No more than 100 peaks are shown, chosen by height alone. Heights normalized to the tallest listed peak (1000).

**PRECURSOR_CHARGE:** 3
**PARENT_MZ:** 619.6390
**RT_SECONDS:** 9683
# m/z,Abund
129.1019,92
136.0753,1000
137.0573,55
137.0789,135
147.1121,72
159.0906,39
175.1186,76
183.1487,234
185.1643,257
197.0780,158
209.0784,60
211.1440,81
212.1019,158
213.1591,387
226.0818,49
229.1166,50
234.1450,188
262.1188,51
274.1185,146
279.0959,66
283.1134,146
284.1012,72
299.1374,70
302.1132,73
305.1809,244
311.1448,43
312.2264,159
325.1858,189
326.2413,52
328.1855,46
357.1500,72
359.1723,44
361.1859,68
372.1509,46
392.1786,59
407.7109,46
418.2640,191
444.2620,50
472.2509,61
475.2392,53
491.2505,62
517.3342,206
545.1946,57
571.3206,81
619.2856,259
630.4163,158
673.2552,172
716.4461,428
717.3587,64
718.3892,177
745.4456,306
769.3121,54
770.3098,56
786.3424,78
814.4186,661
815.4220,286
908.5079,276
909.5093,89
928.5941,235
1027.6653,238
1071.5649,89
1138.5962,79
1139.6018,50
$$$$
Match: DWENQLYYDIVIASK
Reliability: very strong
Calculated mass: 1855.8992 Da; Explained intensity: 51%; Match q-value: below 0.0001; Precursor neutral mass: 1855.895 Da
Fragment annotation: y1-H2O (129.1019), Y immonium (136.0753), Y immonium iso1 (137.0789), y1 (147.1121), W immonium (159.0906), IV-CO internal (185.1643), IV internal (213.1591), DI internal (229.1166), y2 (234.1450), a2 (274.1185), YD internal (279.0959), b2-H2O (284.1012), b2 (302.1132), y3 (305.1809), IVI internal (326.2413), DIV internal (328.1855), ENQ internal (372.1509), YDI internal (392.1786), y4 (418.2640), YDIV internal (491.2505), y5 (517.3342), b4 (545.1946), y6 (630.4163), b5 (673.2552), y7 (745.4456), b6-NH3 (769.3121), b6 (786.3424), y8 (908.5079), y8 iso1 (909.5093), y9 (1071.5649)

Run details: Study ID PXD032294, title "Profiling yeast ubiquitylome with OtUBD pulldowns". The sample was obtained from Saccharomyces cerevisiae. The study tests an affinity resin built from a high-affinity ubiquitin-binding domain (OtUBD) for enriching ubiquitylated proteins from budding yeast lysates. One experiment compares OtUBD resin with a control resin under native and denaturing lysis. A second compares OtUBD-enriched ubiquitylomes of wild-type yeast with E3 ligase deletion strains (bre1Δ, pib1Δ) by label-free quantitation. Conditions of this sample: material: whole cell lysate, affinity pulldown eluate; medium: YPD; time: mid-exponential phase. Enzymatic digestion was performed using trypsin. Data acquired on Q Exactive.